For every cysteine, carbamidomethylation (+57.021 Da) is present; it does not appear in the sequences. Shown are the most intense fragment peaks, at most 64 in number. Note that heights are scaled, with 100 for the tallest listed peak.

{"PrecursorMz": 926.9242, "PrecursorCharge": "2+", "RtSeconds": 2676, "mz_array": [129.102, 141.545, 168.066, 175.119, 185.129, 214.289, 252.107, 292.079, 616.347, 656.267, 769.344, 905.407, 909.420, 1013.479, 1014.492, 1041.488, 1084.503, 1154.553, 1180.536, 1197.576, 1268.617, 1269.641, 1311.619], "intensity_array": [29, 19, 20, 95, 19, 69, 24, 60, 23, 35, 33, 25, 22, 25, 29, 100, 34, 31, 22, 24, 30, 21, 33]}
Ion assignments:
175.119  y1
1013.479  y9
1084.503  y10
1197.576  y11
1311.619  y12
292.079  b2
656.267  b5
769.344  b6
1180.536  y11-17
909.420  b8-18
185.129  internal IA
252.107  internal HN
1014.492  y9 isotope
Assignment: MCLHNIASSGK[Carbamyl]FSSDR
Certainty: 35%
Measured neutral mass: 1851.834 Da

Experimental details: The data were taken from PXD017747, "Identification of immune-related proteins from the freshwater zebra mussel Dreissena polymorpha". This one is from Dreissena polymorpha. The sample was digested using trypsin. Data acquired on Q Exactive HF.